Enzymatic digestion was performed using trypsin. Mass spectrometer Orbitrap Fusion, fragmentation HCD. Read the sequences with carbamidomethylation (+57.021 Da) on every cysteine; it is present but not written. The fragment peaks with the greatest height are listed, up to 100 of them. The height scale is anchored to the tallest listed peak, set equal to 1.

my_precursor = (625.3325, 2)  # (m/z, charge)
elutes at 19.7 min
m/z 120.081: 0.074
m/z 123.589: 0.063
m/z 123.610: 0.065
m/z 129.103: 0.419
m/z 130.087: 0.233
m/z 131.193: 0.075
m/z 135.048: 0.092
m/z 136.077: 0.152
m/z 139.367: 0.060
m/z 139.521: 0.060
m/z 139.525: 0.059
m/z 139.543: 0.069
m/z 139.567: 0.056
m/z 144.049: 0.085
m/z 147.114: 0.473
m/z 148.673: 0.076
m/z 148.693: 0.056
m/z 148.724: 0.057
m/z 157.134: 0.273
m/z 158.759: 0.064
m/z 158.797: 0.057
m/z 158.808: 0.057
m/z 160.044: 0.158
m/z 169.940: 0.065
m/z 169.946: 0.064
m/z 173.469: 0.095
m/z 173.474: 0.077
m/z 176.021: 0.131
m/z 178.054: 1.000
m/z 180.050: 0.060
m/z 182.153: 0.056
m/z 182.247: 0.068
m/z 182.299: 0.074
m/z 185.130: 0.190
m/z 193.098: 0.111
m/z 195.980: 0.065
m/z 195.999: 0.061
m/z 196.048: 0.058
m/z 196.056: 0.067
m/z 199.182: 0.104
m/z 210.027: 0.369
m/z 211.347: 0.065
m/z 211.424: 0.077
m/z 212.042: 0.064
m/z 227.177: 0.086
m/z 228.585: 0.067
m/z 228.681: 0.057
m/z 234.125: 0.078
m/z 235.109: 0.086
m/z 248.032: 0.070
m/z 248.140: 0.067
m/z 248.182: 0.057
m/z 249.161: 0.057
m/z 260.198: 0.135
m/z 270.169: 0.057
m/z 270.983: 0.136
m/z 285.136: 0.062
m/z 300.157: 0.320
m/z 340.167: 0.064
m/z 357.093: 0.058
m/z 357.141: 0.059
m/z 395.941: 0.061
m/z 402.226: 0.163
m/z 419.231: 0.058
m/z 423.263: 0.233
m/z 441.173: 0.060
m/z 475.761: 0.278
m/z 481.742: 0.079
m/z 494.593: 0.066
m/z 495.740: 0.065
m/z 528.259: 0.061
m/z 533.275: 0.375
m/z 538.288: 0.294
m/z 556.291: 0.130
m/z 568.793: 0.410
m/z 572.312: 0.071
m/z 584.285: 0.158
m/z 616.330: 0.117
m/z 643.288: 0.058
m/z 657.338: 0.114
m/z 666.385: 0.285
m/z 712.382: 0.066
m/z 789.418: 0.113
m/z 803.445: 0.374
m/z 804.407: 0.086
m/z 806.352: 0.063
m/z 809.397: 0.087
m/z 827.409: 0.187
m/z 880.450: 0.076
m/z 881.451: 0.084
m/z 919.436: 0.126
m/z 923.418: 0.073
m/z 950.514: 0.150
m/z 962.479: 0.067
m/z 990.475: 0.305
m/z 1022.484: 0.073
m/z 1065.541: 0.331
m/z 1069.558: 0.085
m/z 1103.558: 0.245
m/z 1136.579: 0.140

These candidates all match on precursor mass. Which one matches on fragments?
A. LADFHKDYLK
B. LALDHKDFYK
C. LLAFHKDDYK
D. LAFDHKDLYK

Option A, LADFHKDYLK.

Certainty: firm
Fragment matches: {"immonium F": 120.081, "y1-H2O": 129.103, "y1-NH3": 130.087, "immonium Y": 136.077, "y1": 147.114, "a2": 157.134, "b2": 185.130, "y2": 260.198, "int FH": 285.136, "b3": 300.157, "y6++": 402.226, "y3": 423.263, "y7++": 475.761, "b8++": 495.740, "int DFHK": 528.259, "y8++": 533.275, "y4": 538.288, "a5": 556.291, "y9++": 568.793, "b5": 584.285, "precursor-H2O++": 616.330, "y5": 666.385, "b6": 712.382, "y6": 803.445, "b7-H2O": 809.397, "b7": 827.409, "y7": 950.514, "a8": 962.479, "b8": 990.475, "y8": 1065.541, "b9": 1103.558, "y9": 1136.579}